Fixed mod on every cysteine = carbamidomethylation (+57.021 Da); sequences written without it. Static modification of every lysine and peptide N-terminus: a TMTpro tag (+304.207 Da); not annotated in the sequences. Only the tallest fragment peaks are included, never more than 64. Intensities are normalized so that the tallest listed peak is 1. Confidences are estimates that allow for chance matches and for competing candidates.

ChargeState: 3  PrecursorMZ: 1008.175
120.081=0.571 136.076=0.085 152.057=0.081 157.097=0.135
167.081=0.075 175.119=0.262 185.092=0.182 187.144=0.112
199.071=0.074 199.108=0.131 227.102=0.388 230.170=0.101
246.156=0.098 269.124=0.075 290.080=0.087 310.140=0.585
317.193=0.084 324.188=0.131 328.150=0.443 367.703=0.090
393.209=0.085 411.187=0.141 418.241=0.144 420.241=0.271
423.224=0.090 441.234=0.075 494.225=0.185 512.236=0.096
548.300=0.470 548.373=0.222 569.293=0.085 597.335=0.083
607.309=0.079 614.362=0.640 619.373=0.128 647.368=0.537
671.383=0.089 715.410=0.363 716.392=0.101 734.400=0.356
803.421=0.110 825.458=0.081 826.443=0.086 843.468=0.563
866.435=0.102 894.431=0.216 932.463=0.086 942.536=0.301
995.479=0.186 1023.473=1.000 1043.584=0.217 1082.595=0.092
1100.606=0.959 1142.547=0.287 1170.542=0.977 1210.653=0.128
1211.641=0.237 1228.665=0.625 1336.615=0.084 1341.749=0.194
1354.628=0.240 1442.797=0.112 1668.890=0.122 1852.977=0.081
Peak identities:
y1 +R 175.119
y2 +A 246.156
y3 +A 317.193
y4 +T 418.241
y6 +PV 614.362
y7 +T 715.410
y8 +Q 843.468
y9 +V 942.536
y10 +T 1043.584
y11 +G 1100.606
y12 +Q 1228.665
y13 +I 1341.749
y13²⁺ 671.383
y14 +T 1442.797
y16 +PE 1668.890
y18 +PS 1852.977
b1 +D 420.241
b2 +Q 548.300
b3 +V 647.368
b4 +S 734.400
b5 +C 894.431
b6 +E 1023.473
b7 +F 1170.542
b9 +PS 1354.628
y6-NH3 597.335
y8-H2O 825.458
y8-NH3 826.443
y11-H2O 1082.595
y12-H2O 1210.653
y12-NH3 1211.641
b4-H2O 716.392
b9-H2O 1336.615
a3 619.373
a5 866.435
a6 995.479
a7 1142.547
PS-CO internal 157.097
PS-H2O internal 167.081
PS internal 185.092
TP internal 199.108
PE internal 227.102
CE internal 290.080
PET-H2O internal 310.140
PET internal 328.150
PSPE internal 411.187
PETI internal 441.234
PSPET internal 512.236
PETIQ internal 569.293
F immonium 120.081
Call: DQVSCEFPSPETIQGTVQTPVTAAR, 0.99
Mods: only the fixed ones; Formula: C123[13C]7H209N33[15N]2O45S; Monoisotopic mass: 3021.5038 Da; Share of listed intensity explained: 89%; Backbone bonds with an ion: 21 of 24; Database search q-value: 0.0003; Source protein: G protein-regulated inducer of neurite outgrowth 3 (GPRIN3, Q6ZVF9); Residues: 183-207; Measured neutral mass: 3021.503 Da

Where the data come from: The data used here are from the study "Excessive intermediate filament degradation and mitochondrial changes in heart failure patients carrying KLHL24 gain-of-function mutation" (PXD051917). Taxon: Homo sapiens. The digestion used trypsin. Fragment spectra were generated by HCD and measured on Orbitrap Exploris 480.